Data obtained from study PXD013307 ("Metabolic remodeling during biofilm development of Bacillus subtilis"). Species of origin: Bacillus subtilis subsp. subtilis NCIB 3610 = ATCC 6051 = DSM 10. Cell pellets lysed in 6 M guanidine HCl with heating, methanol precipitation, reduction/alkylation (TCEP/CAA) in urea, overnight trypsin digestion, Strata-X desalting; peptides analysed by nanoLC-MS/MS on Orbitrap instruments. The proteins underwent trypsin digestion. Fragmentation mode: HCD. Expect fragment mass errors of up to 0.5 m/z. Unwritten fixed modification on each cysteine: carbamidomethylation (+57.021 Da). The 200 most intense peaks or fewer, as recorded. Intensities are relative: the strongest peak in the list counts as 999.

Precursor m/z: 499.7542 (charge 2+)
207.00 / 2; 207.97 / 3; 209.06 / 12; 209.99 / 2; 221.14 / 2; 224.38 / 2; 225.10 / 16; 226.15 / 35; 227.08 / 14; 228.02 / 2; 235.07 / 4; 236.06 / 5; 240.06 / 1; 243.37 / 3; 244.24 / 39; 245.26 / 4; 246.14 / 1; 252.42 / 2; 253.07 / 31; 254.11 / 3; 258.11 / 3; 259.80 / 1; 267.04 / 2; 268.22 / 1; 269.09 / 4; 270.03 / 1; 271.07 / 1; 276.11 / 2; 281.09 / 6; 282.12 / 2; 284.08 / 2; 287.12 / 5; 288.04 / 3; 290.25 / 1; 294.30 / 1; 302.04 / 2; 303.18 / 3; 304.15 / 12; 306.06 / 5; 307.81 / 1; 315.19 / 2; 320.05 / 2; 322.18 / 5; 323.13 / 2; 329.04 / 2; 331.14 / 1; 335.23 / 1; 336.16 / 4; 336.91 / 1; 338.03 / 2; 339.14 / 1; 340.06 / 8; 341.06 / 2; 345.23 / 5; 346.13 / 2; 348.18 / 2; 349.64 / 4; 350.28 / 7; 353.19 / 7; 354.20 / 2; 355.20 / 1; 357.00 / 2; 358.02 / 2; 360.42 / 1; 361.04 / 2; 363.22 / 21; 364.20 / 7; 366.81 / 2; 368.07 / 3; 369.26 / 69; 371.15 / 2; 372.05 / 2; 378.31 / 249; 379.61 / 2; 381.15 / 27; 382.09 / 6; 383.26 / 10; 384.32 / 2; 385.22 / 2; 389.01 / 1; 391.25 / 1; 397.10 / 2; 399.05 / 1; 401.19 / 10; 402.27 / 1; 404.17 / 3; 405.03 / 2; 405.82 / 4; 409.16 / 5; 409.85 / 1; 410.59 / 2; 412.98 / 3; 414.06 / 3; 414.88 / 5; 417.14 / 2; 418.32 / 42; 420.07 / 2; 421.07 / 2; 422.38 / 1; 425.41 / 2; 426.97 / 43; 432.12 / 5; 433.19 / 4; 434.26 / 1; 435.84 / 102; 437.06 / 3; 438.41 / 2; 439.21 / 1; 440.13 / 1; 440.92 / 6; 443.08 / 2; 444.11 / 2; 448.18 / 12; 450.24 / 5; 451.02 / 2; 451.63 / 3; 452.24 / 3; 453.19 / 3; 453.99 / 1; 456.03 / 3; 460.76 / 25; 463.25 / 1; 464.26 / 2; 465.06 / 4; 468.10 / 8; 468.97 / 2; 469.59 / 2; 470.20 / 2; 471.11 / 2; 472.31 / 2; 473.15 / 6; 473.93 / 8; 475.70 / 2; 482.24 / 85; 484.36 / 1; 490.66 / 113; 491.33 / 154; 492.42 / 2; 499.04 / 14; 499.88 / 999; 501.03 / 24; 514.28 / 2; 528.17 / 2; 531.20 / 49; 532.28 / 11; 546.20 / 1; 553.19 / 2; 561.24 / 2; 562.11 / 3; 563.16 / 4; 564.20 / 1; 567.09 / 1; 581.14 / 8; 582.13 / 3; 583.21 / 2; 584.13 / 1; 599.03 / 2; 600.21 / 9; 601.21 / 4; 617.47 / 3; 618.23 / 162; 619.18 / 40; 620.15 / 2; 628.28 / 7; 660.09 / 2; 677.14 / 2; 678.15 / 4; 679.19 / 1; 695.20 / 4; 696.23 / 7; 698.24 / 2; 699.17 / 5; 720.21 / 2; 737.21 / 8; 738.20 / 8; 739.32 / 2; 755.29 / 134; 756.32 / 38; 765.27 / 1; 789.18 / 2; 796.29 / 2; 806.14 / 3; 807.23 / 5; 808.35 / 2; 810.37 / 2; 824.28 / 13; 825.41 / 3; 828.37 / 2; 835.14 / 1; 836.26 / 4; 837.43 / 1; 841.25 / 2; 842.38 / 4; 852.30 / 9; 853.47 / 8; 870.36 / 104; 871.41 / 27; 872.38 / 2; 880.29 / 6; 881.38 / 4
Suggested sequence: KDHSLNER
Estimated probability: 99%
Modified residues: none
Precursor error: -0.3 ppm
Intensity explained: 42%
Organism: Bacillus subtilis
Precursor neutral mass: 997.494 Da
Stretches of unproven order: none
Fragment annotation:
- 226.15: b2-18
- 244.24: b2
- 287.12: y2-17
- 304.15: y2
- 353.19: a3
- 363.22: b3-18
- 364.20: b3-18 iso1
- 369.26: y6-18^2+
- 378.31: y6^2+
- 381.15: b3
- 382.09: b3 iso1
- 401.19: y3-17
- 402.27: y3-17 iso1
- 418.32: y3
- 435.84: y7^2+
- 450.24: b4-18
- 468.10: b4
- 468.97: b4 iso1
- 490.66: prec-18^2+
- 531.20: y4
- 532.28: y4 iso1
- 600.21: y5-18
- 601.21: y5-18 iso1
- 618.23: y5
- 619.18: y5 iso1
- 755.29: y6
- 756.32: y6 iso1
- 807.23: b7-17
- 808.35: b7-17 iso1
- 824.28: b7
- 825.41: b7 iso1
- 852.30: y7-18
- 870.36: y7
- 871.41: y7 iso1